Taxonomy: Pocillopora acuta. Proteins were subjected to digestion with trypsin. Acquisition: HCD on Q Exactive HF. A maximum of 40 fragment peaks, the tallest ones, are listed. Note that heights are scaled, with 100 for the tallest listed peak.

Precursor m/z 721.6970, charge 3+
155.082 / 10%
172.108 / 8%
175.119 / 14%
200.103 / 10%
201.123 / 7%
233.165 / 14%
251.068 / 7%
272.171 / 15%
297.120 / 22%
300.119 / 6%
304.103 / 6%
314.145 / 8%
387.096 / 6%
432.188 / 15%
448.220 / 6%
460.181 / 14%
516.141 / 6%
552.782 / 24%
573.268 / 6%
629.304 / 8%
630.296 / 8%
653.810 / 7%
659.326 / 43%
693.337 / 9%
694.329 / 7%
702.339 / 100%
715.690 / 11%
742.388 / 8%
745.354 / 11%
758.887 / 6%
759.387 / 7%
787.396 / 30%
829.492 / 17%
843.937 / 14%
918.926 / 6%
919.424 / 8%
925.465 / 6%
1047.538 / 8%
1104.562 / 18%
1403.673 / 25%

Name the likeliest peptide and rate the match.
QANYLGIPSDGPYKPSHYR - high, 90%

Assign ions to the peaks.
m/z 175.119: y1
m/z 659.326: y5
m/z 1047.538: y8
m/z 1104.562: y9
m/z 552.782: y9^2+
m/z 653.810: y11^2+
m/z 1403.673: y12
m/z 702.339: y12^2+
m/z 758.887: y13^2+
m/z 787.396: y14^2+
m/z 843.937: y15^2+
m/z 925.465: y16^2+
m/z 200.103: b2
m/z 314.145: b3
m/z 693.337: y12-H2O^2+
m/z 297.120: b3-NH3
m/z 460.181: b4-NH3
m/z 573.268: b5-NH3
m/z 629.304: b6-H2O
m/z 630.296: b6-NH3
m/z 742.388: b7-H2O
m/z 172.108: a2
m/z 715.690: precursor-H2O^3+
m/z 155.082: GP internal
m/z 300.119: PSD internal
m/z 448.220: NYLG internal
m/z 759.387: y13^2+ isotope

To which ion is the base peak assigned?
The identity of the m/z 702.339 peak is y12^2+: the last 12 residues (PSDGPYKPSHYR), charge 2+.

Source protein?
Adenosylhomocysteinase (pdam_00017020, A0A3M6V2N5, Pocillopora damicornis), residues 415 to 433 (not unique: other genes encoding it, 1).